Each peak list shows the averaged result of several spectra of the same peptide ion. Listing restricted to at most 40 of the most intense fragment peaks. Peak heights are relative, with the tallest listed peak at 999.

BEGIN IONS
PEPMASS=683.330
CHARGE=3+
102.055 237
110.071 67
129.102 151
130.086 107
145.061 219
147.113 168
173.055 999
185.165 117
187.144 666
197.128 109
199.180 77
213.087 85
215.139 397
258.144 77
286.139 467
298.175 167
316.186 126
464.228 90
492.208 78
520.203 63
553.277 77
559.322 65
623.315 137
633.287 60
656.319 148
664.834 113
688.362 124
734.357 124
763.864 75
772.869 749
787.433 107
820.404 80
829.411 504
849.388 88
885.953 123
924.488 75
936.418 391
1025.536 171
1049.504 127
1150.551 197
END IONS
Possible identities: {"DILS(gg)EMGYTHVENAGGLK": 0.90}
Mods: a diglycine remnant of ubiquitin on S4 | Explained intensity: 18% | Cleavages seen: 7 of 17 | Order not shown by the fragments: D1-M6, G7-Y8, N13-L17
Peak labels: {"102.055": "Imm-E", "1025.536": "y10", "147.113": "y1", "129.102": "y1-H2O", "623.315": "y12++", "688.362": "y7", "787.433": "y8", "130.086": "y1-NH3", "924.488": "y9", "110.071": "Imm-H", "559.322": "y6"}

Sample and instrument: Material from Escherichia coli was analysed. Fragment ions were generated by HCD.